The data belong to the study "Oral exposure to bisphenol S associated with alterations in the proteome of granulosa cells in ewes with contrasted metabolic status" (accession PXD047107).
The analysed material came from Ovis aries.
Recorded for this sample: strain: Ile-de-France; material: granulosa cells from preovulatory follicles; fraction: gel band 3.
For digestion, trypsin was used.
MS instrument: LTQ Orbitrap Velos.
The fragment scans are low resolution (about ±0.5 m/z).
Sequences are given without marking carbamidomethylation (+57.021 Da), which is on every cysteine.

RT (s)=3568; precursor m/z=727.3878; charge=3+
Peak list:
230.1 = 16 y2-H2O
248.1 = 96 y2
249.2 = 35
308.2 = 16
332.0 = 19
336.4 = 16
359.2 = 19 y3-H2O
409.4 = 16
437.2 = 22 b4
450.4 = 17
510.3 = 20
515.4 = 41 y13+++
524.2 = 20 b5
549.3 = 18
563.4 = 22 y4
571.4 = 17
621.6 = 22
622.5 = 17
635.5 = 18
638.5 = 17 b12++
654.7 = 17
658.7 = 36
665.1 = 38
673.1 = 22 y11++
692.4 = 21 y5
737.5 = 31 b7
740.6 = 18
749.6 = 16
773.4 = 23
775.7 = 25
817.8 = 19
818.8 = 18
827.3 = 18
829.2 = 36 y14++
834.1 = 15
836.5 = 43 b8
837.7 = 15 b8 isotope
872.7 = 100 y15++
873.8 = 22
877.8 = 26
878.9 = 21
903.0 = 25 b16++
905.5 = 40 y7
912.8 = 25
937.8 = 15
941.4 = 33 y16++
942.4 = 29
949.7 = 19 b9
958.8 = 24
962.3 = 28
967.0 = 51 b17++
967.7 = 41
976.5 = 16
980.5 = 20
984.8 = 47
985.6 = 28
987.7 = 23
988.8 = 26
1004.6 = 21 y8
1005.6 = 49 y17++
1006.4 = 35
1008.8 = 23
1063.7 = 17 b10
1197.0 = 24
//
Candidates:
#1 AVEHSNVVINLVGREWETK: 99%
Modifications: none
Precursor mass error: +1.4 ppm
Organism: Ovis aries